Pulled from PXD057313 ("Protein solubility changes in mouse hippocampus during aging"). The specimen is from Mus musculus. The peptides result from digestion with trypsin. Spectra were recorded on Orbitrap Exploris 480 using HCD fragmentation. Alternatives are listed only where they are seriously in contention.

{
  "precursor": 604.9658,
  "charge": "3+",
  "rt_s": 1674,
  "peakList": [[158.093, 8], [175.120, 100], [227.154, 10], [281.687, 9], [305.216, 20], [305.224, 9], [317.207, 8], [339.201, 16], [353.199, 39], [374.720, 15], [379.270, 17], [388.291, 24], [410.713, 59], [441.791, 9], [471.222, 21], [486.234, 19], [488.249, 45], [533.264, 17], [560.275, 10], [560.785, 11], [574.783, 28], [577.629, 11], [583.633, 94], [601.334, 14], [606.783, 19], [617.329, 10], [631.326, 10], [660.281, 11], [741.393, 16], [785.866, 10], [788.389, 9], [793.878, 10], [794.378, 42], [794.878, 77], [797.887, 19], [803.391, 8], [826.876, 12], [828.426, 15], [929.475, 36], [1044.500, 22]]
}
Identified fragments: y1 +R 175.120 | y4 +PTD 488.249 | y5 +L 601.334 | b3++ +[TMTpro]-RED 353.199 | b4++ +D 410.713 | b7++ +TSG 533.264 | b8++ +M[Oxidation] 606.783 | y1-NH3 158.093 | y4-NH3 471.222 | y7-CH4SO 741.393 | y8-CH4SO 828.426 | y9-CH4SO 929.475 | y10-CH4SO 1044.500 | b4-NH3 803.391 | prec-CH4SO+++ 583.633 | tag ion 305.216
Call: [TMTpro]-REDDTSGM[Oxidation]LPTDR [confident]
Molecular formula: C66[13C]7H122N20[15N]2O29S
Theoretical neutral mass: 1811.8644 Da
Mass error: +6.1 ppm
Cleavages seen: 6 of 12
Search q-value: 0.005
Protein: LIM domain only 7 (Lmo7, A0AAQ4VMW3)
Observed mass: 1811.876 Da
Residues whose order the peaks leave open: R1-D3, T5-G7, P10-D12